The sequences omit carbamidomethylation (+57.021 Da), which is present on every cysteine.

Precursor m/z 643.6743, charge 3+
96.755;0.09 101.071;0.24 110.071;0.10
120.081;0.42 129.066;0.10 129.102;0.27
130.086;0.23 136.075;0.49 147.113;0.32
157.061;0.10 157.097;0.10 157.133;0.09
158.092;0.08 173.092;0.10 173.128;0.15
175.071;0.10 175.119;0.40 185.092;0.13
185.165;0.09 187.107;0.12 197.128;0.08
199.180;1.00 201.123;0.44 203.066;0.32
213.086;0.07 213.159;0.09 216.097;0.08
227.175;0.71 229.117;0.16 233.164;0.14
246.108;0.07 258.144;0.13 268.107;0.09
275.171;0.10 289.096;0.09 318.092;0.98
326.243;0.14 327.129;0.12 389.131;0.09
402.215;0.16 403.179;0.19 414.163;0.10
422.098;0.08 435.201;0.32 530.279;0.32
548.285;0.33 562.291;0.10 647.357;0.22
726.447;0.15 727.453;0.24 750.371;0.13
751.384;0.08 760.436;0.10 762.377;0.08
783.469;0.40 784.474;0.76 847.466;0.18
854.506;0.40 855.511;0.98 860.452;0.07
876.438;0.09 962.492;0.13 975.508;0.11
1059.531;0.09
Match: LLVSPDNSQQSLVLCQK 0.99
Elemental formula: C82H141N23O28S | Measured neutral mass: 1928.001 Da | Stretches of unproven order: S4-Q10
Fragment matches: immonium Q 101.071, y1-H2O 129.102, y1-NH3 130.086, y1 147.113, a2 199.180, b2 227.175, y2-NH3 258.144, y2 275.171, b3 326.243, PDN internal 327.129, SPDN internal 414.163, y3 435.201, y4 548.285, y5 647.357, y6 760.436, y7 847.466
Another precursor seems to contribute: SDDIAGPIEIVR [z=2] - y1 175.119, b2 203.066, b3 318.092, y6 726.447, y7 783.469, y8 854.506

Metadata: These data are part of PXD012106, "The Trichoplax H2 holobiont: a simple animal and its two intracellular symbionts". The sample was sourced from Trichoplax sp. H2. Recorded for this sample: material: whole animals. Digestion of the proteins employed trypsin. MS2 spectra: HCD, acquired on Q Exactive.